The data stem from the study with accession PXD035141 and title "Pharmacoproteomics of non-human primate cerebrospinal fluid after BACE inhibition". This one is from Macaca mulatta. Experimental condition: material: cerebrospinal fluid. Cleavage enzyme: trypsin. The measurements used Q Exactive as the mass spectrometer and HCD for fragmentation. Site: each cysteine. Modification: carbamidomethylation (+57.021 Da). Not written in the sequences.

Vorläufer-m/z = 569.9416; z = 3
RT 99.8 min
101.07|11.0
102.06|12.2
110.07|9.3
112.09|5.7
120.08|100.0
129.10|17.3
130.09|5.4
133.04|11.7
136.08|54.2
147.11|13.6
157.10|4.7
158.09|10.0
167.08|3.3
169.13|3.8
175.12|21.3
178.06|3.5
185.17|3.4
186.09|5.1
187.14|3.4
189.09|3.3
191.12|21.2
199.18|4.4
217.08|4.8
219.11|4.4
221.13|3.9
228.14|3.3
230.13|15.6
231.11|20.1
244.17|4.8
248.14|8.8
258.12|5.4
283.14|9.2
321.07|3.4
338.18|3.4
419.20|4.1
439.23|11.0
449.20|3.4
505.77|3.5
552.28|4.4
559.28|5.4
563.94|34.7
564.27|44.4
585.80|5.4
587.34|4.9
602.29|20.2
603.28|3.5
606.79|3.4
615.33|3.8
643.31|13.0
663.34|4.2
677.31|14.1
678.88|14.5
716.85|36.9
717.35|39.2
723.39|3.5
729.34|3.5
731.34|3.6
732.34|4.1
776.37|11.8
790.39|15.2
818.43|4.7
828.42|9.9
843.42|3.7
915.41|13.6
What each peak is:
* 120.08 = imm F
* 136.08 = imm Y
* 564.27 = precursor-H2O 3+ 13C
* 717.35 = y11 2+ 13C
* 716.85 = y11 2+
* 563.94 = precursor-H2O 3+
* 175.12 = y1
* 602.29 = y4
* 790.39 = y12 2+
* 677.31 = b5-NH3
* 915.41 = y7
* 643.31 = y10 2+
* 102.06 = imm E
* 776.37 = b6-NH3
* 439.23 = y3
* 101.07 = a1
* 158.09 = y1-NH3
* 248.14 = a2
* 112.09 = imm R-NH3
* 258.12 = b2-H2O
* 585.80 = y9 2+
* 217.08 = int SE
* 419.20 = int FDR
* 731.34 = y5
* 338.18 = y2
* 189.09 = int SE-CO
Suggested sequence: QFFDRVPSEYTYR (very high)
Elemental formula: C79H110N20O23; Calculated mass: 1706.8053 Da; Precursor error: -1.3 ppm; Intensity explained: 67%; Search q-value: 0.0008; Measured neutral mass: 1706.803 Da; Order not fixed by the main ion series: R5-V6, P7-S8